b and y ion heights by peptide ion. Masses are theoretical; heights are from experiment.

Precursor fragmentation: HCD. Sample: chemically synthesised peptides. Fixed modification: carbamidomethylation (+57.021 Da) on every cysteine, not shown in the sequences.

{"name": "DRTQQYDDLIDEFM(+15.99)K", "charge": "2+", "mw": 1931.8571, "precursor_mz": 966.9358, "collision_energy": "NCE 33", "mz": [1022.417,1363.612,1492.655,1135.501,907.390,147.113,1248.585,294.148,1639.724,511.712,629.300,792.363,568.254,685.286,441.217], "h": [100,82,52,49,45,41,41,39,21,16,15,14,10,10,9], "assignment": ["b8","b11","b12","b9","b7","y1","b10","y2","b13","b8++","b5","b6","b9++","y5","y3"]}

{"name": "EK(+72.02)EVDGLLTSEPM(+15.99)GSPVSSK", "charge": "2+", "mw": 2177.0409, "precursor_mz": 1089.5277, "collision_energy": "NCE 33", "mz": [905.440,517.298,330.166,1222.562,459.209,321.177,1121.514,1335.646,661.352,147.113,1034.482,604.330,843.409,234.145,1016.475,1620.779,1505.752,730.325,558.277,808.387,956.494,1448.730], "h": [100,84,51,48,45,39,33,32,23,22,18,14,13,10,10,10,8,7,6,5,5,5], "assignment": ["y9","y5","b2","y12","b3","y3","y11","y13","y7","y1","y10","y6","b7","y2","b19++","y16","y15","b6","b4","y8","b8","y14"]}

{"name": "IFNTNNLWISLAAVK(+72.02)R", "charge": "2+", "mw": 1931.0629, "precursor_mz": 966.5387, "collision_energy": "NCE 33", "mz": [1115.657,816.494,929.578,175.119,616.378,1228.741,1456.827,1342.784,545.341,261.160,817.420,375.235,1671.918,729.462,1557.842,1557.875,704.336,474.303,375.203], "h": [100,70,69,29,27,26,21,17,16,12,10,9,8,8,8,8,7,7,4], "assignment": ["y9","y7","y8","y1","y5","y10","y12","y11","y4","b2","b7","y2","y14","y6","b14","y13","b6","y3","b3"]}

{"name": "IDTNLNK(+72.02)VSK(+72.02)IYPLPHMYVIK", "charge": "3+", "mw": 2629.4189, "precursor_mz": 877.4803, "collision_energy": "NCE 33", "mz": [1097.618,887.481,1260.681,229.118,1373.765,147.113,444.244,871.452,1660.913,444.209,630.844,557.293,549.312,330.166,1000.565,671.336,970.520,522.329,260.197], "h": [100,90,60,22,21,21,20,20,17,13,11,9,9,9,8,8,8,8,7], "assignment": ["y9","y7","y10","b2","y11","y1","y7++","b7","y13","b4","y10++","b5","y9++","b3","y8","b6","b8","y4","y2"]}